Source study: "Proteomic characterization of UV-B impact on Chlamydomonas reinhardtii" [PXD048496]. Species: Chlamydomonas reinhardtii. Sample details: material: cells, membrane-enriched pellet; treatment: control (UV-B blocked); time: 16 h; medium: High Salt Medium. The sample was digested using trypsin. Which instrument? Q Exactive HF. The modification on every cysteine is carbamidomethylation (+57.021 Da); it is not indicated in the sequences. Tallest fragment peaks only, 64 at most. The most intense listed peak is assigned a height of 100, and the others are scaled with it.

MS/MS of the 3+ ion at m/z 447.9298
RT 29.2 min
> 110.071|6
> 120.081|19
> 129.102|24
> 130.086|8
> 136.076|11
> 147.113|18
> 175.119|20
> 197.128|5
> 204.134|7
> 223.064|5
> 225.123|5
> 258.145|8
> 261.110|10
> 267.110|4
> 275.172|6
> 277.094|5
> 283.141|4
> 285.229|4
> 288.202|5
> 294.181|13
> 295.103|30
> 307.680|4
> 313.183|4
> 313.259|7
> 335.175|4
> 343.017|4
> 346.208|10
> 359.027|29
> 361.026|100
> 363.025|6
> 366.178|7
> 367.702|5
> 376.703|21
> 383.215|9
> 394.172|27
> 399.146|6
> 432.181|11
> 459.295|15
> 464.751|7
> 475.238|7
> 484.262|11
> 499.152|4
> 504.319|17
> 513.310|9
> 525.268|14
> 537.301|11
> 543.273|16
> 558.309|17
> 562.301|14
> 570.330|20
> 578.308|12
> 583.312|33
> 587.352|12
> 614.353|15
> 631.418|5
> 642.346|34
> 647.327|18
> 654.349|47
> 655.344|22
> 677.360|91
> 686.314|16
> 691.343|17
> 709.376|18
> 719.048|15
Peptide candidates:
- LGEKDVLQLAQK [99%]
Modifications: none; Bonds covered: 7 of 11; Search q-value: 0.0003; From protein: SET domain-containing protein (CHLRE_09g393728v5, A0A2K3DEE8); Residues: 576-587; Observed mass: 1340.768 Da; Order not shown by the fragments: L1-D5
Peak identities:
* 129.10 = y1-H2O
* 130.09 = y1-NH3
* 147.11 = y1
* 258.15 = y2-NH3
* 275.17 = y2
* 294.18 = y5 2+
* 346.21 = y3
* 459.30 = y4
* 525.27 = b5-H2O
* 543.27 = b5
* 570.33 = y5-NH3
* 587.35 = y5
* 614.35 = a6
* 642.35 = b6